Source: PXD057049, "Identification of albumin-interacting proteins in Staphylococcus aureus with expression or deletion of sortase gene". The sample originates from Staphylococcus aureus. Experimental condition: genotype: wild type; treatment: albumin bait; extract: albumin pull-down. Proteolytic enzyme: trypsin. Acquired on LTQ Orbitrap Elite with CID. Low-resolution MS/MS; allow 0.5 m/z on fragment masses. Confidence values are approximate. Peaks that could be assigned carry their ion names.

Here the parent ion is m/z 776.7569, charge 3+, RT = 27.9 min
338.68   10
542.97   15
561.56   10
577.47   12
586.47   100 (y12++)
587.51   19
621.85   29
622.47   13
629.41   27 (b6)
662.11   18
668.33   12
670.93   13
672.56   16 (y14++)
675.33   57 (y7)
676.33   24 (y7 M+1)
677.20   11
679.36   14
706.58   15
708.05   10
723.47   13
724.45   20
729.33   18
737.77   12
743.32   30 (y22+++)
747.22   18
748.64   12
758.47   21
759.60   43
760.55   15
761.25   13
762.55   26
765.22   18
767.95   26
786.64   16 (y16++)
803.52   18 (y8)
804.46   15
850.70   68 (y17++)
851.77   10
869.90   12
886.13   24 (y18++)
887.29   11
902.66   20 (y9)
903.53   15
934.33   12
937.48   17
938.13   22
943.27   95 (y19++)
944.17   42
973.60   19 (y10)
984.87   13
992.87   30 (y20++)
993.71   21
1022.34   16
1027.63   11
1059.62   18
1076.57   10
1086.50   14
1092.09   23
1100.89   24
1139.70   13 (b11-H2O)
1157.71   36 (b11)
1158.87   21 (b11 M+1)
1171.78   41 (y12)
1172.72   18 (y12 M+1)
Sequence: TGWVNAKDLTAPTAVKPTTSAAK [99%]
Explained intensity: 47%; Bonds covered: 12 of 22; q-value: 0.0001; Observed mass: 2327.249 Da